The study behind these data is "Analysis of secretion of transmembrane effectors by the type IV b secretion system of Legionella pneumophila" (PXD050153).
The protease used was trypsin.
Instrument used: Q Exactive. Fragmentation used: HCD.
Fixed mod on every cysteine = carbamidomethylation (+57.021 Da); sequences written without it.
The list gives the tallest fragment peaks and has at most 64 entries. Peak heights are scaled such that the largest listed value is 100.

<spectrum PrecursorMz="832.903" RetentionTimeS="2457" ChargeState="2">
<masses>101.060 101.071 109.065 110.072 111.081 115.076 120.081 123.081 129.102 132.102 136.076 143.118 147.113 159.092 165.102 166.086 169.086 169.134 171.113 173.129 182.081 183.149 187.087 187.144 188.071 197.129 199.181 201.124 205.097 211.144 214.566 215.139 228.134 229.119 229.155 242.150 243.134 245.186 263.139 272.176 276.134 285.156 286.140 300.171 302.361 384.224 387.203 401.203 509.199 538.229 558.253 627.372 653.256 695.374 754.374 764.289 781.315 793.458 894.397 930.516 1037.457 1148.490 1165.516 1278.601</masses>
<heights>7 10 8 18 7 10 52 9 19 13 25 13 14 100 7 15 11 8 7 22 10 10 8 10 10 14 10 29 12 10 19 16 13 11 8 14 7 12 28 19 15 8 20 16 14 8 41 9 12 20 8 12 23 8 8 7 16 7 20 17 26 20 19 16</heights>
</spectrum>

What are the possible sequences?
SLWIQE(me)LQDGSCSK (prob. 90%)

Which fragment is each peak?
m/z 101.071: Imm-Q
m/z 129.102: y_1-18
m/z 147.113: y_1
m/z 159.092: Imm-W
m/z 173.129: a_2
m/z 201.124: b_2
m/z 387.203: b_3
m/z 538.229: y_5
m/z 653.256: y_6
m/z 754.374: b_6-17
m/z 764.289: y_7-17
m/z 781.315: y_7
m/z 894.397: y_8
m/z 1037.457: y_9
m/z 1148.490: y_10-17
m/z 1165.516: y_10
m/z 1278.601: y_11

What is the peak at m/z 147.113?
The peak at m/z 147.113 is the ion y_1, which here means the last residue (K), charge 1+.

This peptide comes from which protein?
IcmE protein (icmE, O53087), residues 133 to 146; the same sequence is also encoded elsewhere (other genes: 1).

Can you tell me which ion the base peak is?
You are looking at Imm-W at m/z 159.092, which corresponds to the immonium ion of tryptophan.